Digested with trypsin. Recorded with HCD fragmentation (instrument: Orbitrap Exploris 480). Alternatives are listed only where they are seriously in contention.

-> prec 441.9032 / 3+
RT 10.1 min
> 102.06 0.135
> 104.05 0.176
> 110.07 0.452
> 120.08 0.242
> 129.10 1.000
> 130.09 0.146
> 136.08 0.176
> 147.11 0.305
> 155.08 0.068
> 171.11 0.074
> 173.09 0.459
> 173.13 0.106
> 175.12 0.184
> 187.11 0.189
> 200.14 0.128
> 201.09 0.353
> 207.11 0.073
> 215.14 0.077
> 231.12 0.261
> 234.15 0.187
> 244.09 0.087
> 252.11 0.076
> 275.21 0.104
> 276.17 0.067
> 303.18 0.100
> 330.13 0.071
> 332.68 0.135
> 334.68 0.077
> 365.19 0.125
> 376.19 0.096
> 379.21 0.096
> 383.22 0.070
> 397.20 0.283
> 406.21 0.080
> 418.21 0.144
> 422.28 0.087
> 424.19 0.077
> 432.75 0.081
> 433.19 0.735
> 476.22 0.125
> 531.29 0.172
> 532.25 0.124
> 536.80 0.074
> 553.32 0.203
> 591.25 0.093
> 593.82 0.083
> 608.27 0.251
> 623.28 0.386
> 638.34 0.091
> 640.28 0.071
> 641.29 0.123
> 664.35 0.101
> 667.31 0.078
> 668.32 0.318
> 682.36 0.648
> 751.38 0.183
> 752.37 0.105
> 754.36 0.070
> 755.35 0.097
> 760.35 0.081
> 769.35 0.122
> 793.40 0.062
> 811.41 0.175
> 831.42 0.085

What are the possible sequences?
HNLKYHLDGAR
ID confidence: 0.99

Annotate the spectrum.
175.12 y1, 303.18 y3, 418.21 y4, 531.29 y5, 334.68 y6++, 831.42 y7, 536.80 y9++, 593.82 y10++, 252.11 b2, 365.19 b3, 793.40 b6, 397.20 b6++, 638.34 b5-H2O, 110.07 Imm-H, 136.08 Imm-Y

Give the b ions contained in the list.
b2, b3 and b6.